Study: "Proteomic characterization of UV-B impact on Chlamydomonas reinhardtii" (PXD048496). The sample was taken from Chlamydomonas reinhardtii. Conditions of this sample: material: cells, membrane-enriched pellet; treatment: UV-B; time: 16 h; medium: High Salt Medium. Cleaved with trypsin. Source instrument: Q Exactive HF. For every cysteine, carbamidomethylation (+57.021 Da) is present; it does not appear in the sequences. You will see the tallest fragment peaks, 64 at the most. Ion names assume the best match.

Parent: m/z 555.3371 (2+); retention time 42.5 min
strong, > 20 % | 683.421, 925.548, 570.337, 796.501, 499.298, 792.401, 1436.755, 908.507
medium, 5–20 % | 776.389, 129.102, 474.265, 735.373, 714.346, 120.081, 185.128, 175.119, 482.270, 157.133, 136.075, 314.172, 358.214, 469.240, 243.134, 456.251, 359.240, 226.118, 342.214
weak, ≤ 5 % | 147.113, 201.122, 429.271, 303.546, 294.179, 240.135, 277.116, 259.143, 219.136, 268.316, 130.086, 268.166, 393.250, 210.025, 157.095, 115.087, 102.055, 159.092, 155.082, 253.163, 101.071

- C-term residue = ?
  It is arginine (R).

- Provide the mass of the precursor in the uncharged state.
  1108.660 Da, where the mass equals 2 times (m/z − 1.00728).

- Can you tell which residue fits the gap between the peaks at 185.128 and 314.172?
  Between the peaks lies a gap of 129.044, matching glutamate (E), for which the residue mass is 129.043.

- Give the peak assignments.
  [(175.119, "y1"), (499.298, "y4"), (570.337, "y5"), (683.421, "y6"), (342.214, "y6^2"), (796.501, "y7"), (925.548, "y8"), (185.128, "b2"), (314.172, "b3"), (482.270, "y4-17"), (157.133, "a2"), (226.118, "PQ internal"), (243.134, "LE internal"), (101.071, "immonium Q"), (102.055, "immonium E")]

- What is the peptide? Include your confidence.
  ALELLAPQVR
Confidence: very strong, 99%
Other contenders: none

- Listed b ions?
  b2 and b3.

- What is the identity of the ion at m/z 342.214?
  m/z 342.214 is labelled y6^2, which refers to the last 6 residues (LAPQVR), charge 2+.

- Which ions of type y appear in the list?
  y1, y4, y5, y6, y7 and y8.

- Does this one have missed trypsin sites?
  No missed cleavages.